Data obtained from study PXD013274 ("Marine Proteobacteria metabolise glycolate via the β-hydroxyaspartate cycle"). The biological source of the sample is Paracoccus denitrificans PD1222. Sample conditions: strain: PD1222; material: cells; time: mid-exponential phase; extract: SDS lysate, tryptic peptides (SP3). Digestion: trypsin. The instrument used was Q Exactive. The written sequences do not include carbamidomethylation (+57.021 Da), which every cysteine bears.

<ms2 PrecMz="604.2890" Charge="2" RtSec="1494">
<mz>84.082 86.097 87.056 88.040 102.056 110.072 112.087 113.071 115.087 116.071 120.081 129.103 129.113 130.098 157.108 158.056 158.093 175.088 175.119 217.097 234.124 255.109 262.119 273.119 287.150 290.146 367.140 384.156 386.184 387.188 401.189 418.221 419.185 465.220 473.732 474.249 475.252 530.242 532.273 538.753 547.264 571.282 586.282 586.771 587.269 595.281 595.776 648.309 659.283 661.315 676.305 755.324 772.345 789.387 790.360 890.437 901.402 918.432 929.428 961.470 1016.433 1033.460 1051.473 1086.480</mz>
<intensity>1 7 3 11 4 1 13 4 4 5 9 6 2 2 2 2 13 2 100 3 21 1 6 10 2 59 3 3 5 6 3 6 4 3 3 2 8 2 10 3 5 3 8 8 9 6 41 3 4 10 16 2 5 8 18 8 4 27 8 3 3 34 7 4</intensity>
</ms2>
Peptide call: NFREEIEDR (secure)
PTMs: none; Calculated mass: 1206.5629 Da; Error: +0.4 ppm; Share of listed intensity explained: 82%; Backbone bonds with an ion: 7 of 8; From protein: NADH-quinone oxidoreductase chain 1 (nqo1, P29913); Residues: 408-416; Species: Paracoccus denitrificans; Order not shown by the fragments: N1-F2
Peak identities: [(175.119, "y1"), (290.146, "y2"), (419.185, "y3"), (532.273, "y4"), (661.315, "y5"), (790.360, "y6"), (473.732, "y7++"), (262.119, "b2"), (418.221, "b3"), (547.264, "b4"), (676.305, "b5"), (789.387, "b6"), (918.432, "b7"), (1033.460, "b8"), (157.108, "y1-H2O"), (158.093, "y1-NH3"), (273.119, "y2-NH3"), (772.345, "y6-H2O"), (929.428, "y7-NH3"), (465.220, "y7-NH3++"), (538.753, "y8-NH3++"), (401.189, "b3-NH3"), (530.242, "b4-NH3"), (659.283, "b5-NH3"), (901.402, "b7-NH3"), (1016.433, "b8-NH3"), (87.056, "a1"), (234.124, "a2"), (648.309, "a5"), (890.437, "a7"), (595.281, "prec-H2O++"), (595.776, "prec-NH3++"), (86.097, "imm. L/I"), (88.040, "imm. D"), (102.056, "imm. E"), (112.087, "imm. R-NH3"), (120.081, "imm. F"), (129.113, "imm. R")]